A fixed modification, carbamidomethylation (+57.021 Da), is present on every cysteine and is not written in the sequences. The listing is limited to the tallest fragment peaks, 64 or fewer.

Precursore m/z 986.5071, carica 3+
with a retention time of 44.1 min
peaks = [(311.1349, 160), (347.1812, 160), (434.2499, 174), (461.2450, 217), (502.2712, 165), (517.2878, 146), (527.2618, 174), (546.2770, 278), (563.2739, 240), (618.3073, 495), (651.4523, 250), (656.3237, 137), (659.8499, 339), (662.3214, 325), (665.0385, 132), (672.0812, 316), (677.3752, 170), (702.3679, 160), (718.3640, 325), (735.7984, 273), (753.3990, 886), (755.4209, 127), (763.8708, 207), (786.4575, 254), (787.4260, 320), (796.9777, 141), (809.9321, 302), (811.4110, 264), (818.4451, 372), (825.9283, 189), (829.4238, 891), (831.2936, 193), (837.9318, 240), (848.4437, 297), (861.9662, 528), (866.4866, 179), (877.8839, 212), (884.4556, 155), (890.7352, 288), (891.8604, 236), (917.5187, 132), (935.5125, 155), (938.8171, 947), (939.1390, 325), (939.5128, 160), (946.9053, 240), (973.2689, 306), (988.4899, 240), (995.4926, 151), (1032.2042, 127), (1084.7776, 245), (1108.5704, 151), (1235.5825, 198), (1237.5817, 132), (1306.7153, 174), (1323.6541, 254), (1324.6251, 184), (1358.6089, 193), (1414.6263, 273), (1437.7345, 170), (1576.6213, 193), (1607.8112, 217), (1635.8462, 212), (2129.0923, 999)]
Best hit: MAQTLGVQPGDPITIISPSGPATAFGSSTR
Confidence: 0.60
Competing matches: anything else 0.40
Precursor neutral mass: 2956.499 Da
Fragment ions: 527.2618 (b5-H2O), 618.3073 (y13(2+)), 718.3640 (y15(2+)), 811.4110 (b8-H2O), 829.4238 (b8), 2129.0923 (y22)

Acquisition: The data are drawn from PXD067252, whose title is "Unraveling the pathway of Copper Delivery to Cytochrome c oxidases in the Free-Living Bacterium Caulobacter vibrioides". Taxonomy: Caulobacter vibrioides NA1000. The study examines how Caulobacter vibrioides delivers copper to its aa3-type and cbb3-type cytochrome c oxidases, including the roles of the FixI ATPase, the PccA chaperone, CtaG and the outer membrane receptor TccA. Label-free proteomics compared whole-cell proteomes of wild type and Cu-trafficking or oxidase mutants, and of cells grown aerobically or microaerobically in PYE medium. Recorded for this sample: strain: NA1000; material: whole cells. Digestion was done with trypsin. Analysis was carried out on timsTOF Pro.